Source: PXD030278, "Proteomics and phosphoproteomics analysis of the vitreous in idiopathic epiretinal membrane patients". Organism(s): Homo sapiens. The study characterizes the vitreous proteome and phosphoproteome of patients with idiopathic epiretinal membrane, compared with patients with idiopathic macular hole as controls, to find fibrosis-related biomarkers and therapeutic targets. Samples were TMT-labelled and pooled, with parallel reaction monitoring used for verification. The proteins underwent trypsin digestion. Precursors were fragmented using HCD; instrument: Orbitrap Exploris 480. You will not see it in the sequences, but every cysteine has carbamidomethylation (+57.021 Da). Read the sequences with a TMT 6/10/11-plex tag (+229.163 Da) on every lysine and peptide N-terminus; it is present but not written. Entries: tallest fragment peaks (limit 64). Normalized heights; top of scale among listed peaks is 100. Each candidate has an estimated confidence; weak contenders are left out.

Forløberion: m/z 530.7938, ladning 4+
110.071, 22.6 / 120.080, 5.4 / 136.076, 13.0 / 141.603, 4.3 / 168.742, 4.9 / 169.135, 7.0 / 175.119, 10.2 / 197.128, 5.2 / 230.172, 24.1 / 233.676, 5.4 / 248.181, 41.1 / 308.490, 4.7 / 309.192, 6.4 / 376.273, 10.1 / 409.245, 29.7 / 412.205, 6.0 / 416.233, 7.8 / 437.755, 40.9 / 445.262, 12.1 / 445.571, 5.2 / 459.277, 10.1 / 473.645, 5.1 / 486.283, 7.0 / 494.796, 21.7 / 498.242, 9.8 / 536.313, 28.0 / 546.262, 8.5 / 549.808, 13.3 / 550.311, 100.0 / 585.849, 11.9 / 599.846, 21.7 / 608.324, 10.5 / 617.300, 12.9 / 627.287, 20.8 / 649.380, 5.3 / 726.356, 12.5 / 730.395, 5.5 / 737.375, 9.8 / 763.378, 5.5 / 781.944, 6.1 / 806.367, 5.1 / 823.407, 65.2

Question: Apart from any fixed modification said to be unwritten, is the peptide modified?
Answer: No, nothing to report.

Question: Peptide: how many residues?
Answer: Length: 15 residues.

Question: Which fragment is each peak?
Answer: 110.071: imm. H; 169.135: internal VP-CO; 175.119: y1; 197.128: internal VP; 230.172: whole tag; 409.245: b3^2; 412.205: y7^2; 437.755: b4^2; 486.283: b5^2; 498.242: y4; 550.311: b6^2; 599.846: b7^2; 627.287: y5; 649.380: b8^2; 726.356: y6; 823.407: y7

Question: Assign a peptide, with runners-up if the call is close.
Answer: DKDGPQVVPVEGHER, probability 99%

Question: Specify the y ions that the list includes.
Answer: y1, y4, y5, y6 and y7.